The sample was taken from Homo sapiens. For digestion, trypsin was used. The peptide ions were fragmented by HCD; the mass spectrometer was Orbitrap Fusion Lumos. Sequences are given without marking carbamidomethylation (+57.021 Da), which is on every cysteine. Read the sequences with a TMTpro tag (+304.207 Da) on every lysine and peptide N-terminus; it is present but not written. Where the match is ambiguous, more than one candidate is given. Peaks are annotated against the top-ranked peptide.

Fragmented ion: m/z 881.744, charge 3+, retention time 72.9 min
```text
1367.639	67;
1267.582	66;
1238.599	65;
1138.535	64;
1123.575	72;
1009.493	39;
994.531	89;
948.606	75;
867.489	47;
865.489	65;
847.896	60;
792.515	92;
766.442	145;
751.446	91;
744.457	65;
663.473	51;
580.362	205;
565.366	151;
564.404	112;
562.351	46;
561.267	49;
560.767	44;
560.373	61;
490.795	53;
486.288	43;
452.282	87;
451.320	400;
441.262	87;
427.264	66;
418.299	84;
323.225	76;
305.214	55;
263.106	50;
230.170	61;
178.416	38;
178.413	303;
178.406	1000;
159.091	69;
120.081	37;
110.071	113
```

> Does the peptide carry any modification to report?
Yes. To report: oxidation on M9 and oxidation on M11.

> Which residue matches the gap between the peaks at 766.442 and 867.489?
Gap: 101.047 | Match: threonine (T) | Residue mass: 101.048

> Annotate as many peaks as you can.
451.320 [y(1)], 580.362 [y(2)], 766.442 [y(3)], 867.489 [y(4)], 452.282 [b(1)], 565.366 [b(2)], 751.446 [b(3)], 865.489 [b(4)], 994.531 [b(5)], 1123.575 [b(6)], 1238.599 [b(7)], 1367.639 [b(8)], 562.351 [y(2)-H2O], 120.081 [immonium F], 159.091 [immonium W], 305.214 [intact tag]

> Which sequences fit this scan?
1. FLWNEEDEM[Oxidation]DM[Oxidation]TWEK (confident)

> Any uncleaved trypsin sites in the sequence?
Count: 0.

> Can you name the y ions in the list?
y1, y2, y3 and y4.